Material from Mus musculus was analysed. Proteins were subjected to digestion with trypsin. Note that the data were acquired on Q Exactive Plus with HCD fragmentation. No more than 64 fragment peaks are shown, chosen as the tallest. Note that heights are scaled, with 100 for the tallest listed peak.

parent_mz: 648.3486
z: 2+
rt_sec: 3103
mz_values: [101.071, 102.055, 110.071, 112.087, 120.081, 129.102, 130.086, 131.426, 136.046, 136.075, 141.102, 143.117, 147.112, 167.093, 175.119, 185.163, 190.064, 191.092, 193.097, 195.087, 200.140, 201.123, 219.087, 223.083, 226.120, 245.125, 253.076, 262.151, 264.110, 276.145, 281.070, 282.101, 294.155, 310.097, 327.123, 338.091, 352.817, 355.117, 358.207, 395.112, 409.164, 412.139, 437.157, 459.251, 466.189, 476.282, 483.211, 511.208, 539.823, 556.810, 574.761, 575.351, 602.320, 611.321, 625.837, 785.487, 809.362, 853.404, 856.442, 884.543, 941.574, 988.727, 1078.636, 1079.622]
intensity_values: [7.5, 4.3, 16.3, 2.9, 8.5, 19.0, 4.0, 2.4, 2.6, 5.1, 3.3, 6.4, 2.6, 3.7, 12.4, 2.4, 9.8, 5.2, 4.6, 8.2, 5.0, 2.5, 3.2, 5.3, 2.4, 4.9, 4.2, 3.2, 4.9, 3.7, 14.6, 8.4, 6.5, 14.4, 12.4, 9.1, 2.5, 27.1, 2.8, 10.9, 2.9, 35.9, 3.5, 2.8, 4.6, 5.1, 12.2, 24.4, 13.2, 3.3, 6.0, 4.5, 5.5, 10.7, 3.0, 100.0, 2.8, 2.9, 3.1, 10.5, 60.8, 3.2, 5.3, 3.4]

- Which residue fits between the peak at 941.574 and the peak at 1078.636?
  The peaks are 137.062 apart, matching histidine (H) with residue mass 137.059.

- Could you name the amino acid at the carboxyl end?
  Arginine, symbol R.

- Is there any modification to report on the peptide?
  Yes, carbamidomethylation on the N-terminus and carbamidomethylation on C1.

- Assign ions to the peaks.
  110.071 imm(H)
112.087 imm(R-17)
167.093 internal HG-28
175.119 y1
190.064 a1
195.087 internal HG
201.123 internal VT
245.125 y2-17
262.151 y2
294.155 internal HGV
327.123 a2
355.117 b2
358.207 y3-17
412.139 b3
459.251 y4-17
476.282 y4
483.211 a4
511.208 b4
539.823 y10(2+)
575.351 y5
785.487 y7
941.574 y9
1078.636 y10

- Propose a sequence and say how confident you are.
  #1 [Carbamidomethyl]-C[Carbamidomethyl]HGVPLVTISR: 90%